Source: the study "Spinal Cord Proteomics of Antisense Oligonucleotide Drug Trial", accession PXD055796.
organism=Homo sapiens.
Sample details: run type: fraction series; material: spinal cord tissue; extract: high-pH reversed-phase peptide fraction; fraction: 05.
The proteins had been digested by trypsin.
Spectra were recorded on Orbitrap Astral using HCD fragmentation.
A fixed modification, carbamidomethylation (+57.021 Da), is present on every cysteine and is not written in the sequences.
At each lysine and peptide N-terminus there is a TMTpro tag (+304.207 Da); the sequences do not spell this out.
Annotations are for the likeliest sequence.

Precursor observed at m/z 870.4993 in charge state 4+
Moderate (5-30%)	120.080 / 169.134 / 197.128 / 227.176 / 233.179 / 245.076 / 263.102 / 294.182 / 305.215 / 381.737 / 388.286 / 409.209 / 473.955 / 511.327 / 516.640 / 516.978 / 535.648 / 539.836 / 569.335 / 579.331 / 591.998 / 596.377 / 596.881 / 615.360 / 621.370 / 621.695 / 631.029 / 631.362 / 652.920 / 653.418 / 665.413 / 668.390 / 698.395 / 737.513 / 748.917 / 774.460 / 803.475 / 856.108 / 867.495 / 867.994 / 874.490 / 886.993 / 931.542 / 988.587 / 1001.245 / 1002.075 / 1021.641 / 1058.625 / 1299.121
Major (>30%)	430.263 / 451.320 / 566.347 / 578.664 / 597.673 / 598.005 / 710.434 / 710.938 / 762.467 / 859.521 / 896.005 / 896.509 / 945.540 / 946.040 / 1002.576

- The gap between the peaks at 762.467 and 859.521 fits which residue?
  The spacing comes out at 97.054. That corresponds to proline (P), residue mass 97.053.

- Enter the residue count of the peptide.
  23 residues.

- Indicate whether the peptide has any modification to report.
  Nope.

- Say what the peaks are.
  120.08: immonium F
169.13: PV-CO internal
197.13: PV internal
227.18: IL internal
245.08: DE internal
263.10: FD internal
294.18: PPV internal
305.22: tag ion
381.74: y4++
409.21: PPVD internal
430.26: y5++
451.32: y1
473.96: b7+++
511.33: b3++
516.64: b8+++
516.98: b8+++ isotope
535.65: b9+++
539.84: b4++
566.35: y2
578.66: b10+++
596.38: b5++
596.88: b5++ isotope
597.67: b11+++
598.01: b11+++ isotope
652.92: b6++
653.42: b6++ isotope
665.41: y3
668.39: b13+++
710.43: b7++
710.94: b7++ isotope
737.51: b1
762.47: y4
774.46: b8++
859.52: y5
867.50: b10++
886.99: b11-H2O++
896.01: b11++
896.51: b11++ isotope
945.54: b12++
946.04: b12++ isotope
1002.08: b13++
1002.58: b13++ isotope
1021.64: b3
1058.63: b14++

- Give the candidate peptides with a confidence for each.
  KFHGILDQGEGVLIIFDEPPVDK
Confidence: confident, 99%

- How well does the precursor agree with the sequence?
  Error in ppm: -0.4 (calculated m/z 870.4996).

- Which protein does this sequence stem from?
  26S proteasome non-ATPase regulatory subunit 11 (PSMD11, O00231), residues 373 to 395.

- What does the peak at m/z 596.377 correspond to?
  At m/z 596.377: b5++, corresponding to the first 5 residues (KFHGI), charge 2+.